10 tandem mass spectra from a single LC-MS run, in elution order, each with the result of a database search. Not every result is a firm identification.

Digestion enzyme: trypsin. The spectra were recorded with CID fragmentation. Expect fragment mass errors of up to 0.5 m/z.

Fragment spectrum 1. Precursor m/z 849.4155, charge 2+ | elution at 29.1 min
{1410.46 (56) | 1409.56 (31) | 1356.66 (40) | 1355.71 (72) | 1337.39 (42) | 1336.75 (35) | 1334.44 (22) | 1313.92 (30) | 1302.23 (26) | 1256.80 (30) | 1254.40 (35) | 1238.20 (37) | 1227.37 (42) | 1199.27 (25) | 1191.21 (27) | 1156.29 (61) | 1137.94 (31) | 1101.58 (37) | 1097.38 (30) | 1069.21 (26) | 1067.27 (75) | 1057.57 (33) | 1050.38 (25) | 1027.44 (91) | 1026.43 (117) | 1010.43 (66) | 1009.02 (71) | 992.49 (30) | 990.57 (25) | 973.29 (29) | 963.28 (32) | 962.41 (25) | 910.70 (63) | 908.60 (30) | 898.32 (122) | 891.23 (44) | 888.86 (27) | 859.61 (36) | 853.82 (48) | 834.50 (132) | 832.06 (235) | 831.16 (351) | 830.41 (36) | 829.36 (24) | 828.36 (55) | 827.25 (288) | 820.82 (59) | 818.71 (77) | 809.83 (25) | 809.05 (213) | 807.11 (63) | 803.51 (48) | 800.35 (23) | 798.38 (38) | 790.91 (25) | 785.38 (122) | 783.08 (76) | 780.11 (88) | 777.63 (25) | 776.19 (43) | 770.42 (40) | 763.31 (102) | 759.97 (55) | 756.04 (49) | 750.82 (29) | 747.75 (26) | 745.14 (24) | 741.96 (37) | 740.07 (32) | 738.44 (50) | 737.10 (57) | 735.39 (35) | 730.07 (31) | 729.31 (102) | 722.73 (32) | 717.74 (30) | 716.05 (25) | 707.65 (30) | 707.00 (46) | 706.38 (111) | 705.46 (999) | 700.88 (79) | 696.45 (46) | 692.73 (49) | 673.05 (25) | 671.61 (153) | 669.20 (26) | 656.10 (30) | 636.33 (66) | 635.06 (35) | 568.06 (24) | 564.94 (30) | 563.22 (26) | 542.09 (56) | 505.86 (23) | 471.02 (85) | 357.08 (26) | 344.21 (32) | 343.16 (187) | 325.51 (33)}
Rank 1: EGTPGGTAQ[Deamidated]AGVEAQPAR (outside chance)
Interpreted peaks: {"705.46": "y15++", "827.25": "y8", "343.16": "y3", "785.38": "y17++", "898.32": "y9", "471.02": "y4 or a6", "1355.71": "b15", "828.36": "y8 isotope", "1227.37": "b14", "770.42": "y7", "1356.66": "b15 isotope", "357.08": "a4", "800.35": "b9"}

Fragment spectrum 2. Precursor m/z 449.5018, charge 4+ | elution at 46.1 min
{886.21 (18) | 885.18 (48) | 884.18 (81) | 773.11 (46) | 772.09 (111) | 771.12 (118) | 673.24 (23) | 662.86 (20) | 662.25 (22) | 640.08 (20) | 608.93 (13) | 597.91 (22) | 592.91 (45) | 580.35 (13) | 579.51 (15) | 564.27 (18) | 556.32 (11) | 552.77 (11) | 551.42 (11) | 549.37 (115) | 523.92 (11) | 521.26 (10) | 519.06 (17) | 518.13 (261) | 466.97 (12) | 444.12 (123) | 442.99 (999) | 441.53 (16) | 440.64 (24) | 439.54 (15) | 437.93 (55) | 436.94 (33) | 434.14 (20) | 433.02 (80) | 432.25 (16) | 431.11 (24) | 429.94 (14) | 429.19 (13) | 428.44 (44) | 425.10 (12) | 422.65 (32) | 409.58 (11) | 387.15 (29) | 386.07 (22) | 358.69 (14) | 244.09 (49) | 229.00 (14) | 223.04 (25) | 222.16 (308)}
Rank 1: no confident match

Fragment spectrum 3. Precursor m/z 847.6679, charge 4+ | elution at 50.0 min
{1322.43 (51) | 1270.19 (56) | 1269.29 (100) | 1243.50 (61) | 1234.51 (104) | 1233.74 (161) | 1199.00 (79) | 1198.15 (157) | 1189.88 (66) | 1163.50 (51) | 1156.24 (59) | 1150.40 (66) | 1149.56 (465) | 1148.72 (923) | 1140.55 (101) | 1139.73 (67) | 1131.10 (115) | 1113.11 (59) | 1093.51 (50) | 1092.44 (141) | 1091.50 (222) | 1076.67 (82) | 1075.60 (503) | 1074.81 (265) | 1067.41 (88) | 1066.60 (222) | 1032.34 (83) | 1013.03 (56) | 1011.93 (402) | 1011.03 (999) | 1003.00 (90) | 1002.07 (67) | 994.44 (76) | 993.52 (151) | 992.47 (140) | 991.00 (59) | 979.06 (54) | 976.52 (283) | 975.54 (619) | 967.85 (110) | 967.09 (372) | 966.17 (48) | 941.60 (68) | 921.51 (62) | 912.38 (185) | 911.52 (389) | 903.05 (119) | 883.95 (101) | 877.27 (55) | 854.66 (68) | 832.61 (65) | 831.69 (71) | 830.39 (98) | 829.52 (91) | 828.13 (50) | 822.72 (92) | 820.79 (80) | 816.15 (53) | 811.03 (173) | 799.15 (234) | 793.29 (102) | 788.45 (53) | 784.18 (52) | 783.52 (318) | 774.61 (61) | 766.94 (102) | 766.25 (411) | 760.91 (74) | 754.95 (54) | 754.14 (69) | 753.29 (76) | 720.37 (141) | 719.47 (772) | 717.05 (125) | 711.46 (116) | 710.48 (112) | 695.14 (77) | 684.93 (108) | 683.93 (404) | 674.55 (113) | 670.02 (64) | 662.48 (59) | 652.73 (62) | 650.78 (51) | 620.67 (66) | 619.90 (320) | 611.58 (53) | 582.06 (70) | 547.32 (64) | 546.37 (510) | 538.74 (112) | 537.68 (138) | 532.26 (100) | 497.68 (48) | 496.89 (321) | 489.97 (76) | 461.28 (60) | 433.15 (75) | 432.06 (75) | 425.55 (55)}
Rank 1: RLLGPQNAAAVFQAQNSDVQDSPQHNPEQAR as its M+1 isotope (probable)
Theoretical neutral mass: 3385.6512 Da
Interpreted peaks: {"1011.03": "y18++", "1148.72": "y20++", "719.47": "b14++", "975.54": "y17++", "546.37": "b11++", "766.25": "y20+++", "683.93": "b13++", "911.52": "y16++", "496.89": "b10++", "619.90": "b12++", "783.52": "b15++", "799.15": "y21+++", "1091.50": "b11", "811.03": "y14++", "1233.74": "y22++", "1198.15": "y21++", "1092.44": "b11 isotope", "992.47": "b10", "674.55": "y18+++", "883.95": "b17++", "1269.29": "y23++", "941.60": "b18++", "921.51": "b9", "991.00": "b19++", "1156.24": "b22++", "1163.50": "y10"}

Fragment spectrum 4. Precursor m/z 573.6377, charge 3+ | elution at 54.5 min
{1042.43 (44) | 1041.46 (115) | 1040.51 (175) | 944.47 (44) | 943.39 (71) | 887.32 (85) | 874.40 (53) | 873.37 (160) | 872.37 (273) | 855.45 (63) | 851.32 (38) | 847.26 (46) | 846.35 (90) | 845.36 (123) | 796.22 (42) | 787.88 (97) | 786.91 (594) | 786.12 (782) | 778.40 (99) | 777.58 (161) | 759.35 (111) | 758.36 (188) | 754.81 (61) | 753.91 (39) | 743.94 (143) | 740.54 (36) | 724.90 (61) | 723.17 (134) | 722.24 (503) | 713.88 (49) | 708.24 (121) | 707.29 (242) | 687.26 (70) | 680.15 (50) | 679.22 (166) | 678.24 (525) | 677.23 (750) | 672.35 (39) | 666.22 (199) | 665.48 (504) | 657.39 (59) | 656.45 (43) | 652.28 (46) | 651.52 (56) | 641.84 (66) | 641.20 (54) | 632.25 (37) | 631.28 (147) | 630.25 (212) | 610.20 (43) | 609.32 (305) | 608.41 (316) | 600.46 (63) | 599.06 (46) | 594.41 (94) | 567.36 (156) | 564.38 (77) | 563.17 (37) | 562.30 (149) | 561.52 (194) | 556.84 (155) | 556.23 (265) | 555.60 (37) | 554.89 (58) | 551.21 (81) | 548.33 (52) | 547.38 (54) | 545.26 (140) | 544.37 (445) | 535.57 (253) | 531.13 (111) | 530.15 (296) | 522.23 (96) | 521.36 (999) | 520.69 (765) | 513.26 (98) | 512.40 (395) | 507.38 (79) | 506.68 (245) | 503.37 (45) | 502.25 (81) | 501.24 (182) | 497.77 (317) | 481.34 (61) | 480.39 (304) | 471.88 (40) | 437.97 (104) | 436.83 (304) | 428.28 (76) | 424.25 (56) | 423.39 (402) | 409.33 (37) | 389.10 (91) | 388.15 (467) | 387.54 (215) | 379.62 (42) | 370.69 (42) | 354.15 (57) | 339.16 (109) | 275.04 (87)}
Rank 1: RIPYFPANQ[Deamidated]EILQK as its M+1 isotope (favoured)
Interpreted peaks: {"521.36": "y9++", "786.12": "b13++", "677.23": "b5", "665.48": "b11++", "722.24": "b12++", "388.15": "y3", "423.39": "b7++", "480.39": "b8++", "530.15": "b4", "387.54": "b6++", "630.25": "y5", "501.24": "y4", "567.36": "p-H2O+++", "845.36": "b7", "531.13": "b4 isotope", "339.16": "a3 or b5++", "389.10": "y3 isotope", "275.04": "y2", "502.25": "y4 isotope", "724.90": "y12++"}

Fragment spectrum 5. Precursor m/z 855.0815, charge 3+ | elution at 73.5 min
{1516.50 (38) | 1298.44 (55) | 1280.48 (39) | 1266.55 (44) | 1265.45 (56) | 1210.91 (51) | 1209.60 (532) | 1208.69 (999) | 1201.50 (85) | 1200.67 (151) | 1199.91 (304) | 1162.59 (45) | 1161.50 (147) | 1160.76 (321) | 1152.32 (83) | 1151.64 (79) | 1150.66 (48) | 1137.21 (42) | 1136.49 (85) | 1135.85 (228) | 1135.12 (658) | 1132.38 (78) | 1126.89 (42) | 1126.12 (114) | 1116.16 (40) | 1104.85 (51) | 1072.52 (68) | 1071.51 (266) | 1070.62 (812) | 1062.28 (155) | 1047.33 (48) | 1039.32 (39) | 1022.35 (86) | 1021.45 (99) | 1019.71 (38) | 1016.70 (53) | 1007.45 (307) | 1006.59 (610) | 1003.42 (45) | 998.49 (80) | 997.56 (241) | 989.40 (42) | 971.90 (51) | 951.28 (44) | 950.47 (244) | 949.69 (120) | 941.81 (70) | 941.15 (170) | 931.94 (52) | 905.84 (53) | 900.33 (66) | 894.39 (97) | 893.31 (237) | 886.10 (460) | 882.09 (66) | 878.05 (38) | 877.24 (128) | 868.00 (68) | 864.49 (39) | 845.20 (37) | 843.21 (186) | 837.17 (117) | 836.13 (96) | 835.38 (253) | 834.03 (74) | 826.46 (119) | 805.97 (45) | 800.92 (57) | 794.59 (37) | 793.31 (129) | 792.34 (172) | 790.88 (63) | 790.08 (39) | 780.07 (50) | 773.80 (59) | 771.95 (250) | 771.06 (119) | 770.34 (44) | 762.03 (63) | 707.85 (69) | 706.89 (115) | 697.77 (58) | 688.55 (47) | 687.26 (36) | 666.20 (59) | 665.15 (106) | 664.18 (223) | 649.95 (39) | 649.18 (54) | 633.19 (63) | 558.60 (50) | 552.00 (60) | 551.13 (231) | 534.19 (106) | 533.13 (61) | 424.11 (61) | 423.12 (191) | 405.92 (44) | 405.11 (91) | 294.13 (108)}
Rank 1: RIEGGSSNVFSMFEQTQIQEFK as its M+1 isotope (probable)
Theoretical neutral mass: 2561.2220 Da
Interpreted peaks: {"1208.69": "b21++", "1070.62": "b19++", "1135.12": "b20++", "1006.59": "b18++", "886.10": "b16++", "1199.91": "b21-H2O++ or b21-NH3++", "835.38": "b15++", "997.56": "b18-H2O++", "893.31": "y7", "551.13": "y4", "664.18": "y5", "423.12": "y3", "792.34": "y6", "877.24": "b16-NH3++ or b16-H2O++", "949.69": "b17++", "771.06": "b14++", "826.46": "b15-H2O++", "706.89": "b13++", "1126.12": "b20-H2O++", "294.13": "y2", "534.19": "y4-NH3", "665.15": "y5 isotope", "1021.45": "y8", "894.39": "y7 isotope", "405.11": "y3-H2O", "900.33": "b9", "633.19": "b12++", "424.11": "y3 isotope", "533.13": "y4-H2O", "552.00": "y4 isotope", "1265.45": "b12", "649.18": "y10++", "1047.33": "b10", "1003.42": "y8-H2O", "1266.55": "b12 isotope", "1280.48": "y10-NH3", "687.26": "b7"}

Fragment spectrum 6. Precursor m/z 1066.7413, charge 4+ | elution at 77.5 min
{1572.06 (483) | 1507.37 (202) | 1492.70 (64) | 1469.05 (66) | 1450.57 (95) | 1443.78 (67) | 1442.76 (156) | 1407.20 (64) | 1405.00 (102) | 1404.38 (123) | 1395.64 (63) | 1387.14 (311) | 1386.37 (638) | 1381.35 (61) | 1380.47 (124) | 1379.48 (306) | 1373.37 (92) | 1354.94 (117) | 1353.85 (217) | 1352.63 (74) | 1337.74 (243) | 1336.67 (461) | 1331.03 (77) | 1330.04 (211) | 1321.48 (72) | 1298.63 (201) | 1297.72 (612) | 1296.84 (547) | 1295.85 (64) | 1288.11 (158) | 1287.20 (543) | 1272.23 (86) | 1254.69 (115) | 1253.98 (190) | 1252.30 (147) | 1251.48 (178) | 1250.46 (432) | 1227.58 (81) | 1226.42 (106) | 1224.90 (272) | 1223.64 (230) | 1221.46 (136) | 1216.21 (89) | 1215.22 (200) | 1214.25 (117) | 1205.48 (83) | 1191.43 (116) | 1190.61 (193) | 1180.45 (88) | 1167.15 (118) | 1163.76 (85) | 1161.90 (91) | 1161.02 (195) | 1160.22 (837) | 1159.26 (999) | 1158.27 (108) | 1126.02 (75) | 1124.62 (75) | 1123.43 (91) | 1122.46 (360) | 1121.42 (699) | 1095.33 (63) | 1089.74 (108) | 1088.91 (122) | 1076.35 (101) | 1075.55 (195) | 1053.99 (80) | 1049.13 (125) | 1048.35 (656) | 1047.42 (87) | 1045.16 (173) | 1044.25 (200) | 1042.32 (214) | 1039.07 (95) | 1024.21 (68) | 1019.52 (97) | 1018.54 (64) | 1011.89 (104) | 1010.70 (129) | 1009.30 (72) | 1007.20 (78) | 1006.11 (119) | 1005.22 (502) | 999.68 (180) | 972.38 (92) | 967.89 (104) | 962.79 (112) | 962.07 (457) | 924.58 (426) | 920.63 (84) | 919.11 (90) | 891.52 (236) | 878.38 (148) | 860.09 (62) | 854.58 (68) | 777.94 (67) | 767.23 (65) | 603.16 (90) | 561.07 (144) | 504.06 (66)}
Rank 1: VSVSVYREEERDEEEAEITEYEVLEEPEEYVVEEK as its M+1 isotope (probable)
Theoretical neutral mass: 4261.9438 Da
Interpreted peaks: {"1121.42": "y9", "1048.35": "b26+++ or y17-H2O++", "1386.37": "b23++", "1297.72": "y31+++", "1287.20": "b32+++", "1005.22": "b25+++", "1572.06": "b26++", "1336.67": "b22++", "962.07": "b24+++", "1250.46": "y10", "924.58": "b23+++", "1122.46": "y9 isotope", "1379.48": "y11", "891.52": "b22+++", "1507.37": "b25++", "1075.55": "b18++", "1190.61": "b20++", "1251.48": "y10 isotope", "1442.76": "b24++", "878.38": "y7-NH3", "1380.47": "y11 isotope", "1214.25": "y20++", "1158.27": "y28+++", "919.11": "b15++", "603.16": "y5", "1272.23": "b21++", "1126.02": "b19++", "854.58": "b14++", "1024.21": "y8", "504.06": "y4", "1492.70": "y12"}

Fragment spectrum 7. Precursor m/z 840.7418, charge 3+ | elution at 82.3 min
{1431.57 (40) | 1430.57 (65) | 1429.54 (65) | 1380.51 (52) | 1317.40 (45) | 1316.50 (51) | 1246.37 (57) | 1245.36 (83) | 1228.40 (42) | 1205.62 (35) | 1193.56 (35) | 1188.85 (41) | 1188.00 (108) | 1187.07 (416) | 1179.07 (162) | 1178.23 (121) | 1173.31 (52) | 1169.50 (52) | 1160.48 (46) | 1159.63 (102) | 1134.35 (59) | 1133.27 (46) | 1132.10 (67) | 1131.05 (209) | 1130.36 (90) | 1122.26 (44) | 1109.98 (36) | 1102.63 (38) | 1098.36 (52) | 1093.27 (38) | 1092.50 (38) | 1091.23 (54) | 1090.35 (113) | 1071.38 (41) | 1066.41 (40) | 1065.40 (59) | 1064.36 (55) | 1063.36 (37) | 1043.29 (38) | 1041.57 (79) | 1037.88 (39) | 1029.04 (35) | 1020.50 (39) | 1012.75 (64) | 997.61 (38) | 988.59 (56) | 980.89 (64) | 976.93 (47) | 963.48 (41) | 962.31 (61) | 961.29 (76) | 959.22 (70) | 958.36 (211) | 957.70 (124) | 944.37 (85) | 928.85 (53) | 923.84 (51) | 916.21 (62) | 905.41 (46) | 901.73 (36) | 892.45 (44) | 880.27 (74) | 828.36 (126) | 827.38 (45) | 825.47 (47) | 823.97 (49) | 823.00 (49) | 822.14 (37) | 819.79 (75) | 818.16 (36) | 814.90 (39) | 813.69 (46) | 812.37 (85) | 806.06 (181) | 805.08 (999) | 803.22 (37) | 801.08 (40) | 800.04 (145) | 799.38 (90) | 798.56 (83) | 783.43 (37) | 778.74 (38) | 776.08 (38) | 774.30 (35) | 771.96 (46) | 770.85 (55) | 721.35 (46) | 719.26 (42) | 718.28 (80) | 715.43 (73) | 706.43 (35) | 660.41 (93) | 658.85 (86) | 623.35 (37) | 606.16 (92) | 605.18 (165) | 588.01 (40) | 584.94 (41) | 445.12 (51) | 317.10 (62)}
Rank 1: WNTDNTLGTEIAIEDQIC[Carbamidomethyl]QGLK as its M+1 isotope (favoured)
Interpreted peaks: {"1187.07": "b21++", "958.36": "b17++", "605.18": "y5", "1178.23": "b21-H2O++", "1090.35": "y9", "1130.36": "b20++", "658.85": "b12++", "944.37": "y8-NH3", "1245.36": "b11", "718.28": "y6", "961.29": "y8", "1429.54": "b13", "1430.57": "b13 isotope", "317.10": "y3", "1246.37": "b11 isotope", "1091.23": "y9 isotope", "1316.50": "b12", "445.12": "y4", "1317.40": "b12 isotope", "719.26": "y6 isotope", "1109.98": "y20++"}

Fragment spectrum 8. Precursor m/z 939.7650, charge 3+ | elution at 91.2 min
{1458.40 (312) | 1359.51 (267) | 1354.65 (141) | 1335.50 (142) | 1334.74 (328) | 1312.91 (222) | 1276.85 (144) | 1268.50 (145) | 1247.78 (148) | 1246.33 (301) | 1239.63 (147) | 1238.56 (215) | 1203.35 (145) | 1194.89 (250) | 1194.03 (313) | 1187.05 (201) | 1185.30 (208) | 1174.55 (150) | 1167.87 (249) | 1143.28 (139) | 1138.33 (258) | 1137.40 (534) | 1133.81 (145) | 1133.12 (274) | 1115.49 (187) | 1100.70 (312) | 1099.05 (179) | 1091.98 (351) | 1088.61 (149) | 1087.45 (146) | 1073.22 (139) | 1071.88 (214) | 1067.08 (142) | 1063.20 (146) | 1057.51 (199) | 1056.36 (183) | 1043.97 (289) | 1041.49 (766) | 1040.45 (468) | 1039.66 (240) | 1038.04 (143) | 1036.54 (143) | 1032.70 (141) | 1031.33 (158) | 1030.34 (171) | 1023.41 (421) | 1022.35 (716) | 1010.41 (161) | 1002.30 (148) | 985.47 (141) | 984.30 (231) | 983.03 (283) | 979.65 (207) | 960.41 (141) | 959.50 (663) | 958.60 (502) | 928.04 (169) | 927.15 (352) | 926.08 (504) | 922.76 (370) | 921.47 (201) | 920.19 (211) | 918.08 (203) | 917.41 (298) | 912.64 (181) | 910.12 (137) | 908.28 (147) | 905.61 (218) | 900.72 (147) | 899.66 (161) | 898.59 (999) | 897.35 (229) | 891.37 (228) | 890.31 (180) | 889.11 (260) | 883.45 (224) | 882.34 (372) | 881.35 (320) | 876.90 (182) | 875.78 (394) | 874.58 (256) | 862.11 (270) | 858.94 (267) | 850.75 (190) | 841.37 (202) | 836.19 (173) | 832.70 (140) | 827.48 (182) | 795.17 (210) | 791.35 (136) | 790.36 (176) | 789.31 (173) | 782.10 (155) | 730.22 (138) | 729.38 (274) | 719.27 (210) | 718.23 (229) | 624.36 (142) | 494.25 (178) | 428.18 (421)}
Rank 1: LDWSHNFTNMLGYTDPQ[Deamidated]FTELMR (outside chance)
Interpreted peaks: {"898.59": "b15++", "1022.35": "y8", "959.50": "y16++", "1137.40": "y9", "1023.41": "y8 isotope", "882.34": "b7-H2O", "1458.40": "y12", "1246.33": "b10", "1359.51": "b11", "1138.33": "y9 isotope", "984.30": "b8-NH3", "883.45": "b7-H2O isotope", "1238.56": "y10", "1115.49": "b9", "790.36": "b13++", "1239.63": "y10 isotope", "985.47": "b8-NH3 isotope"}

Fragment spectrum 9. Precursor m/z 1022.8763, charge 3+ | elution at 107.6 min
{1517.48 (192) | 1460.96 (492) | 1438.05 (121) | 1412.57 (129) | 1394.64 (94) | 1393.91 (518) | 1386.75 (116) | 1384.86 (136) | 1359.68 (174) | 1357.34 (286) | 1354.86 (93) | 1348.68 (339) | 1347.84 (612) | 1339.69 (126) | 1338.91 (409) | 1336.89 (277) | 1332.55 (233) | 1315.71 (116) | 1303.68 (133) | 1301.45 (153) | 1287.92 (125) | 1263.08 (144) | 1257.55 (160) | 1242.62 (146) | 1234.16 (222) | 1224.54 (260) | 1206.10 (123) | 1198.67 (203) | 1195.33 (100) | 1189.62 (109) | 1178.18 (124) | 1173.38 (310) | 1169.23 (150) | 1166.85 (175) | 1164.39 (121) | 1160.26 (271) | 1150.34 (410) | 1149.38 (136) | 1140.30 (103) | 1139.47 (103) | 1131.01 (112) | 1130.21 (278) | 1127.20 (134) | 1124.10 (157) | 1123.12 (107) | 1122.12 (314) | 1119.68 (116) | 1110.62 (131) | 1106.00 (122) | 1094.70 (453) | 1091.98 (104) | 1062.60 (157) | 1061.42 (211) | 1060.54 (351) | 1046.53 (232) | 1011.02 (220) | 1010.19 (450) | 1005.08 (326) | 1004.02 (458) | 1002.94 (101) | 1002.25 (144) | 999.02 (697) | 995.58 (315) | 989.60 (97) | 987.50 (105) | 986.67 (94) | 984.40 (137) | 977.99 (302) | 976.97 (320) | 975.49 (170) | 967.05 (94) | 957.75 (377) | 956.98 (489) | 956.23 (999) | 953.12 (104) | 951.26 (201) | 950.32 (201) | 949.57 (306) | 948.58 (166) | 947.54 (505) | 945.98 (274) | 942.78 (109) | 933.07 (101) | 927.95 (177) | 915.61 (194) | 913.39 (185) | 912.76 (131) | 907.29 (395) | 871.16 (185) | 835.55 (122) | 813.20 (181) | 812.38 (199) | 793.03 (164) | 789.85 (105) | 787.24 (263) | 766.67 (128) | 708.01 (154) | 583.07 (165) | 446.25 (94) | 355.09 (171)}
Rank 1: DGSIPLPAEILAGGCAGGSQVIFTNPLEIVK (probable)
Theoretical neutral mass: 3065.6107 Da
Interpreted peaks: {"1347.84": "y27++", "947.54": "b21++", "1460.96": "b30++", "1004.02": "b22++", "1060.54": "y9", "1061.42": "y9 isotope", "812.38": "y7", "913.39": "y8", "355.09": "b4-H2O", "975.49": "b10-H2O", "1242.62": "y25++", "1394.64": "b15", "1354.86": "b28++"}

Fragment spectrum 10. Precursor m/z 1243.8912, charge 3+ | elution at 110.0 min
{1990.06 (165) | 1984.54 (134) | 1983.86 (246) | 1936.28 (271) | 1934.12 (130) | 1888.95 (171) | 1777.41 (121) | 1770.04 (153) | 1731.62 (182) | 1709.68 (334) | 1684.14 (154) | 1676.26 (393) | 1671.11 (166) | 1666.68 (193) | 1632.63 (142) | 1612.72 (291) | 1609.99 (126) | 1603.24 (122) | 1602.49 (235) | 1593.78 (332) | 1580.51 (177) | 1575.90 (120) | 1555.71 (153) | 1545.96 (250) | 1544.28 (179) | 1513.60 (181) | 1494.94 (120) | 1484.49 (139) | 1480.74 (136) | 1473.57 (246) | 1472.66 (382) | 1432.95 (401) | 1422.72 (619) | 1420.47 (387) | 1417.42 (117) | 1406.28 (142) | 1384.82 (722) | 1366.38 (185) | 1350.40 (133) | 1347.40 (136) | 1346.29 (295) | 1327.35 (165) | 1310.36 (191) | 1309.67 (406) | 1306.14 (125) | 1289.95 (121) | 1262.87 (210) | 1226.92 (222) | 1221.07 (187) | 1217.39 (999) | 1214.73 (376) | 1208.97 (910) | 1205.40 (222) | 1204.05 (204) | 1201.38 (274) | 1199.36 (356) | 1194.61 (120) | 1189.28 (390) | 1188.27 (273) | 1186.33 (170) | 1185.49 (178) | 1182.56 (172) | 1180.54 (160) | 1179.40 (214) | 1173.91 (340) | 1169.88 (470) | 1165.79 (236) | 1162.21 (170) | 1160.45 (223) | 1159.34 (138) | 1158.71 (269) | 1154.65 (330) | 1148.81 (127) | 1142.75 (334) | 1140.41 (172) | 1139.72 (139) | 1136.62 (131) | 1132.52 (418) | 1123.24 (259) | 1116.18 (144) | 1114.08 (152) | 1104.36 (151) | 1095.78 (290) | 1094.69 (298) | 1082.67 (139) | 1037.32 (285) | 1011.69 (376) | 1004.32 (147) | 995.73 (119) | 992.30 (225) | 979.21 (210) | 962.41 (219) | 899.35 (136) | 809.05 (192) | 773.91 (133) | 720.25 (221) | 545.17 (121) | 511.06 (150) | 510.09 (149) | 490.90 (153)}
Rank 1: FMLN[Deamidated]GALTIGTMDGANVEM[Oxidation]AEEAGEENFFIFGMR (favoured) / FMLNGALTIGTMDGAN[Deamidated]VEM[Oxidation]AEEAGEENFFIFGMR (outside chance)
Same sequence; the site is what is uncertain.
Interpreted peaks (top candidate): {"1384.82": "y25++", "1011.69": "y17++", "1983.86": "b19", "992.30": "b19++", "1160.45": "y9", "962.41": "b9", "1221.07": "b24++", "1182.56": "y21++", "1684.14": "b31++", "510.09": "y4", "1480.74": "b28++", "1350.40": "b26++", "773.91": "y13++"}